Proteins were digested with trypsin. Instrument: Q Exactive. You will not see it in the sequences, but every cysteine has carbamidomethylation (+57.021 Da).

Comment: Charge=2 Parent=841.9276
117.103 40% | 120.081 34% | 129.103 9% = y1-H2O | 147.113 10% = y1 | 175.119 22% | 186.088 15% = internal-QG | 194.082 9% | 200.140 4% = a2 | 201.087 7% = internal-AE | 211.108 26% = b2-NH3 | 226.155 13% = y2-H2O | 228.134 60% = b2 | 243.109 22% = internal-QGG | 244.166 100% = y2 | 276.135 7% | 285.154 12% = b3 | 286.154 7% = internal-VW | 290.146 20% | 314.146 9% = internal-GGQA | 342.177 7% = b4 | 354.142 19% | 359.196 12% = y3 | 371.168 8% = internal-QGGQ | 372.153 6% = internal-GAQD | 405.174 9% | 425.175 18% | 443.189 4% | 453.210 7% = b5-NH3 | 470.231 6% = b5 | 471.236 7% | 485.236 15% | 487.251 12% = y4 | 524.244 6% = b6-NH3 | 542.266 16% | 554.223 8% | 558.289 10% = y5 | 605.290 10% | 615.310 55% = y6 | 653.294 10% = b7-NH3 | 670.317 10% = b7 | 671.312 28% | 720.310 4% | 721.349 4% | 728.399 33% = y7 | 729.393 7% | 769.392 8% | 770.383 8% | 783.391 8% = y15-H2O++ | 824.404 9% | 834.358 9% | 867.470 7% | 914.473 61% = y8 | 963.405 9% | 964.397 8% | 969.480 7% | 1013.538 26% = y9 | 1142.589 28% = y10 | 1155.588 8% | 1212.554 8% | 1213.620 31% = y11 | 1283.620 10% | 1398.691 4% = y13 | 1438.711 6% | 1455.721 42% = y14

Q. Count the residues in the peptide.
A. 16 amino acid residues.

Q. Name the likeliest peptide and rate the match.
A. VQGGQAEVWLGAQDPK
Reliability: secure

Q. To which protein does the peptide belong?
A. Isoquinoline 1-oxidoreductase, beta subunit (iorB, Q1DBH1), residues 346 to 361.

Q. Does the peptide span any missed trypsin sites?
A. Missed cleavages: none.